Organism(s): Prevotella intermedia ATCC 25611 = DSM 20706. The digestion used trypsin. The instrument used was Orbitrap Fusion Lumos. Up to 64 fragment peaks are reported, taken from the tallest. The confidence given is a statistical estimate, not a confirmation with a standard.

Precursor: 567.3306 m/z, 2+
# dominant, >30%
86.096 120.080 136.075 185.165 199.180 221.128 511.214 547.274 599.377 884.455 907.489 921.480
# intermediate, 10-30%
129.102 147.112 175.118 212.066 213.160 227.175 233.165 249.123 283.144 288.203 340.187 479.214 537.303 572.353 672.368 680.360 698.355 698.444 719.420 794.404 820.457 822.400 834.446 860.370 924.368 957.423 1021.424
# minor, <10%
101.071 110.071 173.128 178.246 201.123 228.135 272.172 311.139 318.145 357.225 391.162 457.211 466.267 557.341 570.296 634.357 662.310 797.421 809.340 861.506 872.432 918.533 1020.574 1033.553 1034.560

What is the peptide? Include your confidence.
LLLNE[+14.0157]AGYVK
Certainty: good
Not ruled out: none close

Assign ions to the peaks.
907.489 y8 | 199.180 a2 | 86.096 immonium L/I | 136.075 immonium Y | 794.404 y7 | 227.175 b2 | 147.112 y1 | 129.102 y1-H2O | 680.360 y6 | 537.303 y5 | 466.267 y4 | 1020.574 y9